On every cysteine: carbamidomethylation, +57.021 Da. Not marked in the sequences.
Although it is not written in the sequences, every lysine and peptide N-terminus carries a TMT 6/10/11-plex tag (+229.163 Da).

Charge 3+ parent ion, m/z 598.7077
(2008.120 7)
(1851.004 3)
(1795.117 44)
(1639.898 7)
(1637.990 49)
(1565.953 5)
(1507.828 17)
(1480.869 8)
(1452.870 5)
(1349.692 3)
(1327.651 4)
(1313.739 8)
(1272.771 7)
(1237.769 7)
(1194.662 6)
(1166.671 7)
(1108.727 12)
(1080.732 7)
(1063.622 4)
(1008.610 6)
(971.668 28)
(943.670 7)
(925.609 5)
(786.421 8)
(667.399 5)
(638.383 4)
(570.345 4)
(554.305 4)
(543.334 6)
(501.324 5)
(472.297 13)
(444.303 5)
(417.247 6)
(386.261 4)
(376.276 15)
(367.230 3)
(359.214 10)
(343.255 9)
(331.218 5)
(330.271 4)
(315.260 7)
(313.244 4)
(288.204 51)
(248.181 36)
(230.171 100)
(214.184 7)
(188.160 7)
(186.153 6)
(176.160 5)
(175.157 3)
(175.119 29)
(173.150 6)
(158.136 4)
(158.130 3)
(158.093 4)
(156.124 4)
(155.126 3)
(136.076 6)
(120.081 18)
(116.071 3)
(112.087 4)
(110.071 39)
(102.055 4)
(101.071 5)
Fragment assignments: 376.276 y1; 343.255 b1; 472.297 b2; 367.230 y4-NH3^2; 315.260 a1; 444.303 a2; 101.071 Imm-Q; 102.055 Imm-E; 120.081 Imm-F; 230.171 tag ion
Leading candidate: IESQKLNFK
ID confidence: 90%
Monoisotopic mass: 1793.1020 Da | Precursor error: -0.4 ppm | Bonds covered: 3 of 8 | From protein: Microtubule-associated protein 4 (MAP4, P27816) | Position in protein: 1056-1064 | Stretches of unproven order: S3-F8

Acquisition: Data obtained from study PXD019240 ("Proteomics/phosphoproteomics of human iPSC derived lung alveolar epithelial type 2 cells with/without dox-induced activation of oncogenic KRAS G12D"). Taxonomy: Homo sapiens. Conditions of this sample: strain: iPSC line with NKX2-1 GFP and SFTPC tdTomato reporters; material: iPSC-derived alveolar epithelial type 2 cells; genotype: doxycycline-inducible KRAS G12D in AAVS1; extract: whole proteome; tmt mix: doxycycline vs vehicle. The peptides result from digestion with trypsin. The data come from Q Exactive HF-X. Fragment peaks have been charge-reduced to 1+ wherever their charge could be determined.